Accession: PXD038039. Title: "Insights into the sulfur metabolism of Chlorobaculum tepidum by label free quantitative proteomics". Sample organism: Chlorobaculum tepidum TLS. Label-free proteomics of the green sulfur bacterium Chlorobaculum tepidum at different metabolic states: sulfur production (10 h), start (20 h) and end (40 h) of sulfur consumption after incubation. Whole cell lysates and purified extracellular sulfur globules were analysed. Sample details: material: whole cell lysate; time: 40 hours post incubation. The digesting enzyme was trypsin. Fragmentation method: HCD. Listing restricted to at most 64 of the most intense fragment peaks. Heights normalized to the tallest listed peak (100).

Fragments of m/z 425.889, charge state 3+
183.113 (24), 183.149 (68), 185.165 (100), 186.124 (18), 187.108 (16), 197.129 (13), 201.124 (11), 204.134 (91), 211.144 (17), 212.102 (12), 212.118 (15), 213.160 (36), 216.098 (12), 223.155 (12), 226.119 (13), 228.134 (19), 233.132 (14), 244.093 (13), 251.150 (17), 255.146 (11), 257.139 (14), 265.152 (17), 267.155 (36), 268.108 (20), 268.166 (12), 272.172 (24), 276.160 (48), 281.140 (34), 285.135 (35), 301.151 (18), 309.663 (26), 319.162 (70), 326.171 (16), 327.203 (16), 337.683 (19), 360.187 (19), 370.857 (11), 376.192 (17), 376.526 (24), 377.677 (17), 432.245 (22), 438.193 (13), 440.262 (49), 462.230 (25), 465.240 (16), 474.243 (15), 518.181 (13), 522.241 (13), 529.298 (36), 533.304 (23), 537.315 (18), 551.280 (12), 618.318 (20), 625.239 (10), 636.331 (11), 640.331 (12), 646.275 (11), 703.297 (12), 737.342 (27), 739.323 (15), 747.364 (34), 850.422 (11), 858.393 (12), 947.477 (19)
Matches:
#1 VINPLGEPIDGK and an aluminium ion in place of three protons (+23.958 Da), position not fixed by the fragments	0.90
Precursor neutral mass: 1274.645 Da
Annotation:
185.165,a2
204.134,y2
319.162,y3
529.298,y5
213.160,b2
747.364,b7
432.245,y4
301.151,y3-18
186.124,y2-18
265.152,y5^2
326.171,int(PID)
187.108,y2-17
327.203,b3
739.323,y7
268.166,int(PLG)